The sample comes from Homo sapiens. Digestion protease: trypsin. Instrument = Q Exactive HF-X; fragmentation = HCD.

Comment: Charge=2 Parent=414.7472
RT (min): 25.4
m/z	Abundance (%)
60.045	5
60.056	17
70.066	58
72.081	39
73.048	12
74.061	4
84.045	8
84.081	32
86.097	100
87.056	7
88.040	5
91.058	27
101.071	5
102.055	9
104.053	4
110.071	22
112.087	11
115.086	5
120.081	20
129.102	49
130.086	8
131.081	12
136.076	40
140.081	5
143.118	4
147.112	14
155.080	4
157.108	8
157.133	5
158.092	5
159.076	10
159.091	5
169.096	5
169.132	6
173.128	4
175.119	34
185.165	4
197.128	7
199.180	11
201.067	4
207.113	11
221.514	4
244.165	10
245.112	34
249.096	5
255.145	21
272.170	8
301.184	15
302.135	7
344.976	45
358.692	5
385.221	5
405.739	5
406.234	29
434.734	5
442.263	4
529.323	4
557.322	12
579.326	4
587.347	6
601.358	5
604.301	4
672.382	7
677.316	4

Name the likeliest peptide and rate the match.
RCLLAPR (confidence 90%)

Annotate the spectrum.
y1 175.119
y2 272.170
y6 672.382
b5 557.322
y1-H2O 157.108
y1-NH3 158.092
y2-NH3 255.145
p-H2O++ 405.739
p-NH3++ 406.234
imm(P) 70.066
imm(L/I) 86.097
imm(R-NH3) 112.087

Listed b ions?
b5.